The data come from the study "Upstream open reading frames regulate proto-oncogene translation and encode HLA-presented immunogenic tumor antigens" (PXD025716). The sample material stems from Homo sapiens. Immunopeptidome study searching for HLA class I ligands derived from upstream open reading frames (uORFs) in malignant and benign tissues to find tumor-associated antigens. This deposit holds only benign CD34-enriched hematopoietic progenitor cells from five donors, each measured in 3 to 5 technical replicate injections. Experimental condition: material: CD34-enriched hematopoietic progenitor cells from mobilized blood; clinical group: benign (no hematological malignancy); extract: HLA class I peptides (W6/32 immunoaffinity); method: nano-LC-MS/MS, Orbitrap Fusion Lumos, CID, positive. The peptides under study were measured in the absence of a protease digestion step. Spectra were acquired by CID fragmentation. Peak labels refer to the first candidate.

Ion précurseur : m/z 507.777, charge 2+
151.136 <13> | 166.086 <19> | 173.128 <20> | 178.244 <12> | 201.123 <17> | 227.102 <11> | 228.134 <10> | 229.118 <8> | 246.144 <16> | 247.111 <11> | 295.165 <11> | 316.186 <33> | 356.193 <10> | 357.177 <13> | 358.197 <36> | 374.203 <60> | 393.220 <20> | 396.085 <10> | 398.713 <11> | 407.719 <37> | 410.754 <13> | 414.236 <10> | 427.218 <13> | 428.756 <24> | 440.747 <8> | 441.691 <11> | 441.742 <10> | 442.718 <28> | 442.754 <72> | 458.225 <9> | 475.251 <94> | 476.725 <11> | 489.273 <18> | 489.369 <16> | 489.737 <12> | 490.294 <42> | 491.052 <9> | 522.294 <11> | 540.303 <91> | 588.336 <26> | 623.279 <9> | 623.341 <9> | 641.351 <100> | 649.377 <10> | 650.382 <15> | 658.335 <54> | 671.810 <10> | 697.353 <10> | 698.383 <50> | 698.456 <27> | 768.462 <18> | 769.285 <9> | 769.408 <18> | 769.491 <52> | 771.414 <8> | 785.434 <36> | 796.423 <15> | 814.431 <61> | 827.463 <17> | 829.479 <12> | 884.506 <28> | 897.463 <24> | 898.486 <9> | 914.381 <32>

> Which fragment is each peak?
246.144 y(2), 374.203 y(3), 475.251 y(4), 588.336 y(5), 814.431 y(7), 201.123 b(2), 427.218 b(4), 540.303 b(5), 641.351 b(6), 769.408 b(7), 897.463 b(8), 228.134 y(2)-H2O, 229.118 y(2)-NH3, 356.193 y(3)-H2O, 357.177 y(3)-NH3, 458.225 y(4)-NH3, 796.423 y(7)-H2O, 522.294 b(5)-H2O, 623.341 b(6)-H2O, 173.128 a(2), 697.353 internal PELTQQ

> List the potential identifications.
TVPELTQQV
Match confidence: very high
Also possible: none in contention
Looks chimeric with: VM[Oxidation]APRTVLL (2+, m/z 508.30): 247.111 b(2), 698.456 y(6), 769.491 y(7), 771.414 b(7), 884.506 b(8)